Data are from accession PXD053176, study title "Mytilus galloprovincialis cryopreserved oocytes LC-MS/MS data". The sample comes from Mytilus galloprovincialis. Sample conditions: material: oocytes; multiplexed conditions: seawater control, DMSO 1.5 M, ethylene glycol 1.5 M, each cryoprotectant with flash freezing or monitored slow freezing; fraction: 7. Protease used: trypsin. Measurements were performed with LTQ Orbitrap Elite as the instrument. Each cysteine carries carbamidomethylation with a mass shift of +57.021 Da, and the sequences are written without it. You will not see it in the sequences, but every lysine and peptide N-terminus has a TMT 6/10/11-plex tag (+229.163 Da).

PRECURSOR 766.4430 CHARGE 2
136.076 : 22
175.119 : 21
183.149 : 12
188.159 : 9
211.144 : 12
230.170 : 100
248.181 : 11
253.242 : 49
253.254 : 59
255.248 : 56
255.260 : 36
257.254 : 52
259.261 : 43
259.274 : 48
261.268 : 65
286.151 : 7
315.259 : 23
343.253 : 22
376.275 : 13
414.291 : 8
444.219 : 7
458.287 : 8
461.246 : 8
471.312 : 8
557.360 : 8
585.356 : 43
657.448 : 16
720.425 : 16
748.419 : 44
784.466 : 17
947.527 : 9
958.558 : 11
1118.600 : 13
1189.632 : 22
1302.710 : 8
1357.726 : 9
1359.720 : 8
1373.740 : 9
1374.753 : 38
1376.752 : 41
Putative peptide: LAGNYPLLTGQR [0.99]
PTMs: only the fixed ones
Molecular formula: C66[13C]4H115N18[15N]O19
Matched intensity: 40%
Backbone bonds with an ion: 8 of 11
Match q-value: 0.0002
Observed mass: 1530.871 Da
Residues whose order the peaks leave open: P6-L7, T9-Q11
Peaks accounted for:
136.076 : 22 [imm. Y]
175.119 : 21 [y1]
183.149 : 12 [?]
188.159 : 9 [?]
211.144 : 12 [?]
230.170 : 100 [tag ion]
248.181 : 11 [?]
253.242 : 49 [?]
253.254 : 59 [?]
255.248 : 56 [?]
255.260 : 36 [?]
257.254 : 52 [?]
259.261 : 43 [?]
259.274 : 48 [?]
261.268 : 65 [?]
286.151 : 7 [y2-NH3]
315.259 : 23 [a1]
343.253 : 22 [b1]
376.275 : 13 [?]
414.291 : 8 [b2]
444.219 : 7 [y4-NH3]
458.287 : 8 [?]
461.246 : 8 [y4]
471.312 : 8 [b3]
557.360 : 8 [a4]
585.356 : 43 [b4]
657.448 : 16 [?]
720.425 : 16 [a5]
748.419 : 44 [b5]
784.466 : 17 [y7]
947.527 : 9 [y8]
958.558 : 11 [b7]
1118.600 : 13 [y10]
1189.632 : 22 [y11]
1302.710 : 8 [?]
1357.726 : 9 [?]
1359.720 : 8 [?]
1373.740 : 9 [?]
1374.753 : 38 [?]
1376.752 : 41 [?]